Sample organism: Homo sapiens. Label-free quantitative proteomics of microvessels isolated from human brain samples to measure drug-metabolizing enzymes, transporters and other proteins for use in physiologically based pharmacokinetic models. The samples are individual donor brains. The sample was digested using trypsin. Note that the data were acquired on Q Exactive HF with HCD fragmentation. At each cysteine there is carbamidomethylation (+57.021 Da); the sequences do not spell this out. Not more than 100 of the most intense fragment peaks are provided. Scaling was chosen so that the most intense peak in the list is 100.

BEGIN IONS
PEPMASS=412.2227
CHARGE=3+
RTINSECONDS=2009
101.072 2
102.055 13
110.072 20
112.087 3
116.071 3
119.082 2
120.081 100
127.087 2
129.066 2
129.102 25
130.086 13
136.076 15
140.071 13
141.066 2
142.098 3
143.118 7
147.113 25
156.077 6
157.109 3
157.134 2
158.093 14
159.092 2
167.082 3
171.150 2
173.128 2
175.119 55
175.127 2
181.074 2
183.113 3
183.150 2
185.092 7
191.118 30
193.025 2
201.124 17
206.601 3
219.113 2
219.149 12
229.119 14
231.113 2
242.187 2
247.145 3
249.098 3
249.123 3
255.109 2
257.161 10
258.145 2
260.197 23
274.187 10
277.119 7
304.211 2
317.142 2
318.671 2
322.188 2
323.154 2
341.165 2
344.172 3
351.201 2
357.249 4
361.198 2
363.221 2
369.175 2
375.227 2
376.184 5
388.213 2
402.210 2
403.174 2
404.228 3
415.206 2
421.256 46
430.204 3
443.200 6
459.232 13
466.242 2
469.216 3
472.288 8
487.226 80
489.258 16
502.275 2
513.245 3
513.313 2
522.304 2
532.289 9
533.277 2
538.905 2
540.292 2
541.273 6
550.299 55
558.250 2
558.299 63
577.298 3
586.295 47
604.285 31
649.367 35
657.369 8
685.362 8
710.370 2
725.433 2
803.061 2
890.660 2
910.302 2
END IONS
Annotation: 175.12 is y1+ | 274.19 is y2+ | 421.26 is y3+ | 550.30 is y4+ | 649.37 is y5+ | 430.20 is b4+ | 487.23 is b5+ | 586.30 is b6+ | 685.36 is b7+ | 157.11 is y1-H2O+ | 158.09 is y1-NH3+ | 257.16 is y2-NH3+ | 404.23 is y3-NH3+ | 532.29 is y4-H2O+ | 533.28 is y4-NH3+ | 255.11 is b2-NH3+ | 156.08 is b3-H2O++ | 206.60 is b4-H2O++ | 469.22 is b5-H2O+ | 402.21 is a4+ | 459.23 is a5+ | 558.30 is a6+ | 657.37 is a7+ | 201.12 is internal VE-CO | 219.15 is internal FV-CO | 229.12 is internal VE | 247.15 is internal FV | 249.12 is internal EF-CO | 258.15 is internal TGV | 277.12 is internal EF | 376.18 is internal VEF | 102.06 is E immonium | 112.09 is R-NH3 immonium | 120.08 is F immonium
Match: RDGTGVVEFVR (confidence 0.99)
Modified residues: none | Error: -0.3 ppm | Intensity explained: 65% | Cleavages seen: 7 of 10 | Precursor neutral mass: 1233.646 Da | Specificity: one end was not made by the enzyme | Order not shown by the fragments: R1-T4